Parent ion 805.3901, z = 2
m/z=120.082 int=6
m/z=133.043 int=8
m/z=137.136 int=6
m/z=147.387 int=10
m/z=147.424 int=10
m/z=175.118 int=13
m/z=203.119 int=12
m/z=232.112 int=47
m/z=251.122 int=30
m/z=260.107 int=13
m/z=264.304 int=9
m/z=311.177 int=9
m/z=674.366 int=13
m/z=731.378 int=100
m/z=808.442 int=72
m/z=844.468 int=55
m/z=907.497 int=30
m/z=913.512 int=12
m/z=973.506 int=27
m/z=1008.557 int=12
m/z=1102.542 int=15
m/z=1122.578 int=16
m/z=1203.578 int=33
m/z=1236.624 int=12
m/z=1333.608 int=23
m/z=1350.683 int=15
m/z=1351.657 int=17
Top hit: C[+57.0215]VNNNTVGTFNTIR [0.99]
Modified residues: carbamidomethylation on C1
Theoretical neutral mass: 1608.7678 Da
Error: -1.4 ppm
Backbone bonds with an ion: 7 of 13
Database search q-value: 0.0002
Identified fragments: y1 at 175.118, y7 at 808.442, y8 at 907.497, y9 at 1008.557, y10 at 1122.578, y11 at 1236.624, y12 at 1350.683, b2 at 260.107, a1 at 133.043, a2 at 232.112, immonium F at 120.082

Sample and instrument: Species listed for the study: Spodoptera frugiperda and Trichoplusia ni. Enzyme: trypsin. Where isotope peaks gave a fragment's charge, it was converted to its singly charged m/z.